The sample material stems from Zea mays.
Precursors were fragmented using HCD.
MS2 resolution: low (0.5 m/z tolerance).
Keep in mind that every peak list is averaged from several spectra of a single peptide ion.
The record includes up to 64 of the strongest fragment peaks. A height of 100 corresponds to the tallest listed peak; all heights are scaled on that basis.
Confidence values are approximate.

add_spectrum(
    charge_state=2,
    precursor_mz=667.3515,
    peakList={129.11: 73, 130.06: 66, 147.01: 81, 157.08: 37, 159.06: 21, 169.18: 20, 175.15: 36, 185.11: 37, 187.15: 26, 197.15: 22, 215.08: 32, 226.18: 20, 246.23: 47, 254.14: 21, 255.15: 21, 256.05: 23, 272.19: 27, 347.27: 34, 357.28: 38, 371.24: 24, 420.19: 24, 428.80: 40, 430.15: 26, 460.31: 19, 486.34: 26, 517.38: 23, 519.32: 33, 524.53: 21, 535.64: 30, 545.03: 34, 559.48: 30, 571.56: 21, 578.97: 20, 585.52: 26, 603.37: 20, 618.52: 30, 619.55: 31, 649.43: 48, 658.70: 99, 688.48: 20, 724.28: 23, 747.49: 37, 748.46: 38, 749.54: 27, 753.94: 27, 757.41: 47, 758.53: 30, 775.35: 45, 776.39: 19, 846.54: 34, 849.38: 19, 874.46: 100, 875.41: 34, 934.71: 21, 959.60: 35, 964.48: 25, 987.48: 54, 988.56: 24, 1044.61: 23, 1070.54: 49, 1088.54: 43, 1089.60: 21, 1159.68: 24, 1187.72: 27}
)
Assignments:
| m/z | ion |
|---|---|
| 129.11 | a_1 |
| 147.01 | y_1 |
| 246.23 | y_2 |
| 254.14 | b_2-18 |
| 255.15 | b_2-17 |
| 272.19 | b_2 |
| 347.27 | y_3 |
| 430.15 | b_4 |
| 460.31 | y_4 |
| 545.03 | b_10^2 |
| 559.48 | y_5 |
| 658.70 | parent-18^2 |
| 775.35 | b_7 or y_7 |
| 874.46 | b_8 |
| 875.41 | b_8 isotope |
| 987.48 | b_9 |
| 988.56 | b_9 isotope |
| 1044.61 | y_10-18 |
| 1070.54 | b_10-18 |
| 1088.54 | b_10 |
| 1089.60 | b_10 isotope |
| 1159.68 | y_11-18 or a_11 |
| 1187.72 | b_11 |
Best hit: RDTGEESVLTVK
Conf.: 99%
PTMs: none
Elemental formula: C55H96N16O22
Calculated monoisotopic mass: 1332.6885 Da
Explained intensity: 44%
Backbone bonds with an ion: 7 of 11
Residues the ladder does not order: R1-D2, T3-G4, E5-S7